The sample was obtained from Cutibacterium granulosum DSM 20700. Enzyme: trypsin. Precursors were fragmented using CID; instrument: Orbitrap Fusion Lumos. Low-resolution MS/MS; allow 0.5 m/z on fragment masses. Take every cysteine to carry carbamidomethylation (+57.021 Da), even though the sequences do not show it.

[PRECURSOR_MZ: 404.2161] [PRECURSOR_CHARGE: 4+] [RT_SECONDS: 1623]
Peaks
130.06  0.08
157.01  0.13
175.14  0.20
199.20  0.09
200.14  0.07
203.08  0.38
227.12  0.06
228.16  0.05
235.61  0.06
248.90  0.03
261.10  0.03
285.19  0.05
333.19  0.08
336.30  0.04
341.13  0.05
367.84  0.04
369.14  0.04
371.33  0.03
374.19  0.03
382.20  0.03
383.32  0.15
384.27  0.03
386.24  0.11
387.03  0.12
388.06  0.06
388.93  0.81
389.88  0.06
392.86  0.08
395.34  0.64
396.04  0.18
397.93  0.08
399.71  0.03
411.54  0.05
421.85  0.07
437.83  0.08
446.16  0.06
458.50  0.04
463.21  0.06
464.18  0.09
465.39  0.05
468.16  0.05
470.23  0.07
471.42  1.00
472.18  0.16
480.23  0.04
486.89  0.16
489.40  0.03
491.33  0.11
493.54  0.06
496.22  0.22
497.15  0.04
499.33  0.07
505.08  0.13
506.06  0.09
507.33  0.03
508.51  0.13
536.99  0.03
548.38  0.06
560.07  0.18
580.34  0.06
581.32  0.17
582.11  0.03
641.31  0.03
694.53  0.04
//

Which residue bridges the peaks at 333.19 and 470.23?
gap=137.04; residue=histidine (H); residue mass=137.06

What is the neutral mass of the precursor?
The calculation (m/z − 1.00728) × 4 returns 1612.835 Da.

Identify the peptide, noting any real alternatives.
TTTTHFLTAAVHASR
Confidence: firm

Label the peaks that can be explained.
175.14 -> y1+ | 203.08 -> b2+ | 333.19 -> y3+ | 392.86 -> b7-H2O++ | 437.83 -> y12+++ | 470.23 -> y4+ | 471.42 -> y13+++ | 505.08 -> y14+++ | 536.99 -> y10++

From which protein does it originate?
Lipid II isoglutaminyl synthase (glutamine-hydrolyzing) subunit MurT (murT, A0A9X5LV48), residues 27 to 41.